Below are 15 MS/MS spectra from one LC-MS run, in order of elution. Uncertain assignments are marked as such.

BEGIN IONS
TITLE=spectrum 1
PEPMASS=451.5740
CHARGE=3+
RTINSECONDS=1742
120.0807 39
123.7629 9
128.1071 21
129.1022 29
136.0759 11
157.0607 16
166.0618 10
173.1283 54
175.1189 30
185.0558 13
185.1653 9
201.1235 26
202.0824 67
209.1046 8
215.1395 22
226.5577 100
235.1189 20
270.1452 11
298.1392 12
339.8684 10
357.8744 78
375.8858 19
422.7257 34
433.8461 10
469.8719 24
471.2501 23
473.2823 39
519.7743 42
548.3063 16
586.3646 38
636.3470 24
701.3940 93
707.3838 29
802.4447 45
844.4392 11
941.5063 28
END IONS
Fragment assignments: {"y1 +R": 175.12, "y6": 636.35, "y7 +A": 707.38, "y8 +H": 844.44, "y8²⁺": 422.73, "y9²⁺ +P": 471.25, "y10²⁺ +P": 519.77, "b2 +SN": 202.08, "b2-NH3": 185.06, "b3-NH3": 298.14, "Imm-F": 120.08}
Top candidate: SNIPPHAFGASVR
Estimated probability: 0.99

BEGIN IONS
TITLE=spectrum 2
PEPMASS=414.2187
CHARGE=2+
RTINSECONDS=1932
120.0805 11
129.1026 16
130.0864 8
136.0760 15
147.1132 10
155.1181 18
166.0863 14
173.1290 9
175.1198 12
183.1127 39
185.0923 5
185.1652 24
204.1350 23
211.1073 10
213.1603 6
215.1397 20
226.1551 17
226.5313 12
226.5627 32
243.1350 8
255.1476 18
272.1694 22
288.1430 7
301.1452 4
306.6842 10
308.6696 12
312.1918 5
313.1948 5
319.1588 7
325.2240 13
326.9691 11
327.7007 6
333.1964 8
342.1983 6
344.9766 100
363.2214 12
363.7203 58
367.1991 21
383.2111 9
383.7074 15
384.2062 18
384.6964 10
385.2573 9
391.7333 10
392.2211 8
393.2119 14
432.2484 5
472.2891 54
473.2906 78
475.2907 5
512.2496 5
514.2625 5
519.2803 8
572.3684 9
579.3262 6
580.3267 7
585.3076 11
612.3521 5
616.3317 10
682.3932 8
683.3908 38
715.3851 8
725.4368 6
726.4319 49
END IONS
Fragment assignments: {"y1 +K": 147.11, "y2 +G": 204.14, "y3 +Y": 367.20, "y4 +F": 514.26, "y5 +A": 585.31, "b2 +LE": 243.14, "y1-H2O": 129.10, "y1-NH3": 130.09, "a2": 215.14, "Imm-F": 120.08, "Imm-Y": 136.08}
Top candidate: LEAFYGK
Estimated probability: 0.90

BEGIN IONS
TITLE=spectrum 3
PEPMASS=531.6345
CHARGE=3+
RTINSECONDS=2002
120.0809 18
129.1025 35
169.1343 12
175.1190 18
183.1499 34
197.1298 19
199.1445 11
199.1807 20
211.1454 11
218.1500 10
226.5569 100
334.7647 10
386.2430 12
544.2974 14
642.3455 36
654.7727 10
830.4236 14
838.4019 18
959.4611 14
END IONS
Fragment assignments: {"y2 +AK": 218.15, "y4 +PA": 386.24, "y8": 830.42, "y9 +E": 959.46, "y12²⁺ +PVK": 642.35, "b2 +VP": 197.13, "y1-H2O": 129.10, "a2": 169.13}
Top candidate: VPIPVKESVEEPAAK
Estimated probability: 0.90

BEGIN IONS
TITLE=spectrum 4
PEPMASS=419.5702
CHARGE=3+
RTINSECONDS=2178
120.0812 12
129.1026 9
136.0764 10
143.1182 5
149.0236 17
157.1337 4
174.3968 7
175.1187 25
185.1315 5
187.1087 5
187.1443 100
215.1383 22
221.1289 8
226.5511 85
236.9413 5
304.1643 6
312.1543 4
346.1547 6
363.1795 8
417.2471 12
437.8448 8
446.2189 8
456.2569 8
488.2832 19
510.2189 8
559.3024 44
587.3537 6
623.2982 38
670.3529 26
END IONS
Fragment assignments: {"y1 +R": 175.12, "y2 +E": 304.16, "y3 +L": 417.25, "y4 +A": 488.28, "y5 +V": 587.35, "b4": 456.26, "b6 +VD": 670.35}
Top candidate: IRDAVDVALER
Estimated probability: 0.99

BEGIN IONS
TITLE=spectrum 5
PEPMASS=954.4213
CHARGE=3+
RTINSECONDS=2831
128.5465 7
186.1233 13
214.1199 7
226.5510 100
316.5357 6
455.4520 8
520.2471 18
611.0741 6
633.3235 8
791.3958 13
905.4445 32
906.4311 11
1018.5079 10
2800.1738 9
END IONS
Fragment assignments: {"y5": 520.25, "y6 +I": 633.32, "y8 +SA": 791.40, "y9 +N": 905.44, "y10 +I": 1018.51, "b2 +NV": 214.12, "a2": 186.12}
Top candidate: NVM(+15.99)DYGAKGDGTTDDTDAINSAISSGNR
Estimated probability: 0.60
Lower-ranked matches: another sequence or form (0.40)

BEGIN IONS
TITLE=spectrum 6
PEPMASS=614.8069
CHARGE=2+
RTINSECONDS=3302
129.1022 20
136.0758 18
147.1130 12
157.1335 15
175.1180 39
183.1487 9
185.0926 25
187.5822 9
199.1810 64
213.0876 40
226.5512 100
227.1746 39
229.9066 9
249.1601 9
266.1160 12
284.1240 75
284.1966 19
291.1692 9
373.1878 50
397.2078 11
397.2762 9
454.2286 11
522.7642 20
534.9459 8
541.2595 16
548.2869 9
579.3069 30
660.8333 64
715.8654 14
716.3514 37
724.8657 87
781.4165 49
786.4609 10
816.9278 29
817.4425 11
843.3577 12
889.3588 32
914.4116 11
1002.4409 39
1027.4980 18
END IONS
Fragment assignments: {"y1 +K": 147.11, "y3 +GS": 291.17, "y4 +Y": 454.23, "y5 +S": 541.26, "y8 +GC(+57.02)M": 889.36, "y9 +L": 1002.44, "b2 +LI": 227.17, "b4 +LG": 397.28, "y1-H2O": 129.10, "a2": 199.18, "int(ILG)": 284.20, "Imm-Y": 136.08}
Top candidate: LILGC(+57.02)MSYGSK
Estimated probability: 0.75
Lower-ranked matches: IILGC(+57.02)MSYGSK (0.25)

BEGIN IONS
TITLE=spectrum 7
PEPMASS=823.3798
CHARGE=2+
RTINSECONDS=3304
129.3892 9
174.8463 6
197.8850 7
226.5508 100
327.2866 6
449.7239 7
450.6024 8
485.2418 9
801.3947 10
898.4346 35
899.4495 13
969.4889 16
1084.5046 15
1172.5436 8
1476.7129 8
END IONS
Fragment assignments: {"y6": 801.39, "y7 +P": 898.43, "y7²⁺": 449.72, "y8 +A": 969.49, "y8²⁺": 485.24, "y9 +D": 1084.50}
Top candidate: (-17.03)-QYSLSDAPGKDYYR
Estimated probability: 0.90

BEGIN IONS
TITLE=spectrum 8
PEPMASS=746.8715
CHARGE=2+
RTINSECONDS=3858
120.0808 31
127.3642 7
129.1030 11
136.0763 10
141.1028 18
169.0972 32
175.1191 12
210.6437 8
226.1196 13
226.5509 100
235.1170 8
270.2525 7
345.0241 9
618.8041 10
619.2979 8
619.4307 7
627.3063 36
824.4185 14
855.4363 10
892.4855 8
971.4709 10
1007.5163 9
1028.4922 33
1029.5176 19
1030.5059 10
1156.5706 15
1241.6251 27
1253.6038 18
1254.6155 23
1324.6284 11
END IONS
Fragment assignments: {"y1 +R": 175.12, "y7": 824.42, "y8 +F": 971.47, "y9 +G": 1028.49, "y10 +Q": 1156.57, "y11 +P": 1253.60, "y11²⁺": 627.31, "y12 +A": 1324.63, "b2 +AP": 169.10, "y11-NH3²⁺": 618.80, "a2": 141.10, "int(PQ)": 226.12, "Imm-F": 120.08, "y11 iso1": 1254.62}
Top candidate: APAPQGFC(+57.02)AGFTLR
Estimated probability: 0.99

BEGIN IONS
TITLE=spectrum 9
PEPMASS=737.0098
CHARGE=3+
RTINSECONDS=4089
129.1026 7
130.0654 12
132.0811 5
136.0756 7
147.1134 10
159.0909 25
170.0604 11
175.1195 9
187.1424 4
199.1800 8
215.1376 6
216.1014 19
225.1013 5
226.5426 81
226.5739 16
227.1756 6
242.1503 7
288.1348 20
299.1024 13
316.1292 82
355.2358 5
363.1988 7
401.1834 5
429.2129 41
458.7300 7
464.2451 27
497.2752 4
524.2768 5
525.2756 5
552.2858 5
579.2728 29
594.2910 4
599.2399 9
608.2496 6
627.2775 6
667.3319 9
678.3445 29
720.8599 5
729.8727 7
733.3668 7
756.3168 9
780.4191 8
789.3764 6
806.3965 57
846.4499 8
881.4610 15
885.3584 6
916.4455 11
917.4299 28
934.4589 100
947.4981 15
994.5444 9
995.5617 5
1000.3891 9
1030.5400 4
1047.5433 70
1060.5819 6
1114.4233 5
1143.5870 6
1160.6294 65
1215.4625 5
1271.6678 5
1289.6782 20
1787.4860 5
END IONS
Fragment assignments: {"y1 +K": 147.11, "y5": 667.33, "y6 +L": 780.42, "y7 +T": 881.46, "y8 +L": 994.54, "b3 +DRE": 401.18, "b5 +PE": 627.28, "b6 +E": 756.32, "b7 +E": 885.36, "b8 +D": 1000.39, "b9 +N": 1114.42, "b10 +T": 1215.46, "b10²⁺": 608.25, "y1-H2O": 129.10, "b10-H2O²⁺": 599.24, "Imm-Y": 136.08}
Top candidate: DREPEEEDNTLTLDEYLK
Estimated probability: 0.90

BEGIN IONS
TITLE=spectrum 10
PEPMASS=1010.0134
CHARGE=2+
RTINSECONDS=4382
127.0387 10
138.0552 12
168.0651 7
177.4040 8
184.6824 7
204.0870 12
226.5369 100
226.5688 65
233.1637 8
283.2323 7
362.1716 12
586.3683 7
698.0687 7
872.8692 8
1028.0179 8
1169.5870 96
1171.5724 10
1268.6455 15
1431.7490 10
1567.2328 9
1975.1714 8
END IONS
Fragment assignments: {"y5": 586.37, "y10": 1169.59, "y11 +V": 1268.65, "y12 +Y": 1431.75, "a2": 233.16, "int(PTY)": 362.17}
Top candidate: LFEPTYVPNEQDIVQAR
Estimated probability: 0.90

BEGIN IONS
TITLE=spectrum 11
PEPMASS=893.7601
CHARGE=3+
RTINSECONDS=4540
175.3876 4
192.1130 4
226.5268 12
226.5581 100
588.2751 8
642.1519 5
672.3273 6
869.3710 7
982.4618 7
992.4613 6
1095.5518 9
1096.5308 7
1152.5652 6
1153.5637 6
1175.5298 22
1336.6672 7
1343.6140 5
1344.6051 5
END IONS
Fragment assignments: {"y10": 1175.53, "y10²⁺": 588.28, "y12 +PA": 1343.61, "b7": 869.37, "b8 +I": 982.46, "b9 +L": 1095.55, "b10 +G": 1152.57, "b12 +PS": 1336.67, "b10 iso1": 1153.56}
Top candidate: NPERQDEILGPSPAPSFAGYFC(+57.02)AR
Estimated probability: 0.90

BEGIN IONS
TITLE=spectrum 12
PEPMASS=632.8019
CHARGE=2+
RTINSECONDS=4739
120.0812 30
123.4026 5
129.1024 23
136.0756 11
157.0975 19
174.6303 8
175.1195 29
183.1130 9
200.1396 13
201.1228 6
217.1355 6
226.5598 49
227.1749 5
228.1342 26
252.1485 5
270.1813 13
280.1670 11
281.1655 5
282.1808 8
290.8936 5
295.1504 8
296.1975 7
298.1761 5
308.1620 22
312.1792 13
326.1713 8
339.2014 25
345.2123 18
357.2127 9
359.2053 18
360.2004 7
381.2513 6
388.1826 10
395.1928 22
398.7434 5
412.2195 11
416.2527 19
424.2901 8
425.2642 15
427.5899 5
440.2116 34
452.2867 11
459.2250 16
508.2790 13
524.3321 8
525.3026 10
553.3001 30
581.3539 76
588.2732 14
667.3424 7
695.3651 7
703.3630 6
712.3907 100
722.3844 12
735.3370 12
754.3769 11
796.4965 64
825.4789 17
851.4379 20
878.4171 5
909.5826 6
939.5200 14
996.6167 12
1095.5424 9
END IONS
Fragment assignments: {"y1 +R": 175.12, "y3 +PS": 359.21, "y6 +GGD": 588.27, "y7 +F": 735.34, "b3 +(-17.03)-QYI": 388.18, "b4 +A": 459.23, "Imm-F": 120.08, "Imm-Y": 136.08}
Top candidate: (-17.03)-QYIAAFGGDPSR
Estimated probability: 0.90
Looks chimeric with: GVLSLPALVAPTK [z=2] - b2 157.10, b3 270.18, y3 345.21, b4 357.21, y4 416.25, y8 796.50, y9 909.58, y10 996.62

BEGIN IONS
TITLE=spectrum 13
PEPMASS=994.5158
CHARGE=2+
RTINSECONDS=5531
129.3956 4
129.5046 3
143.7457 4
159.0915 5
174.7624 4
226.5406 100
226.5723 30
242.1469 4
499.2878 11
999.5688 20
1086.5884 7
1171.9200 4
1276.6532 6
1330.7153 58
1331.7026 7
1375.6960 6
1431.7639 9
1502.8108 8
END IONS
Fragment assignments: {"y5": 499.29, "y12": 1276.65, "y13 +V": 1375.70, "b2 +LQ": 242.15}
Top candidate: LQEEIVTAFETLDPSAPK
Estimated probability: 0.60
Lower-ranked matches: another sequence or form (0.40)

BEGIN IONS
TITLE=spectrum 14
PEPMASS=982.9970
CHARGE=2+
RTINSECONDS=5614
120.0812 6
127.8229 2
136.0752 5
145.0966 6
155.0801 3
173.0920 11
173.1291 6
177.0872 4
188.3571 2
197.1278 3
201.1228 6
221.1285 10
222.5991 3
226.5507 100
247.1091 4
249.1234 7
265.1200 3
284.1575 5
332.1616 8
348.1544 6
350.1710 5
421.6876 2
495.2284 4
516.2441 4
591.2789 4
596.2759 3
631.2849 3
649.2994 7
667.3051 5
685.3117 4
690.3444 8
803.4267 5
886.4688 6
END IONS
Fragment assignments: {"y2 +AS": 177.09, "b2 +TF": 249.12, "b3 +T": 350.17, "b6 +YTA": 685.31, "b3-H2O": 332.16, "b4-H2O": 495.23, "b5-H2O": 596.28, "b6-H2O": 667.31, "a2": 221.13, "int(PSY)": 348.15, "int(PSYSVG)": 591.28, "Imm-F": 120.08, "Imm-Y": 136.08}
Top candidate: TFTYTAPSYSVGVITVTAS
Estimated probability: 0.60
Lower-ranked matches: another sequence or form (0.40)

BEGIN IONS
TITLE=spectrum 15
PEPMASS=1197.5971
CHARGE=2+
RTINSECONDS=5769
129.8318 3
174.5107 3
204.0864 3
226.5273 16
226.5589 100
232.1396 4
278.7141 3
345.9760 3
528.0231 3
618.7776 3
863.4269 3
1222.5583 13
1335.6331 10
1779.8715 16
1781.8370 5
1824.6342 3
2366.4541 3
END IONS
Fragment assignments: {"y2 +GR": 232.14, "y12": 1222.56, "y13 +I": 1335.63, "y17": 1779.87}
Top candidate: ILGEAMPFSIIGSTEEVTTADGR
Estimated probability: 0.60
Lower-ranked matches: another sequence or form (0.40)

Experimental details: Material from Fomitopsis pinicola was analysed. The proteins had been digested by trypsin. For these measurements the instrument was Orbitrap Exploris 480.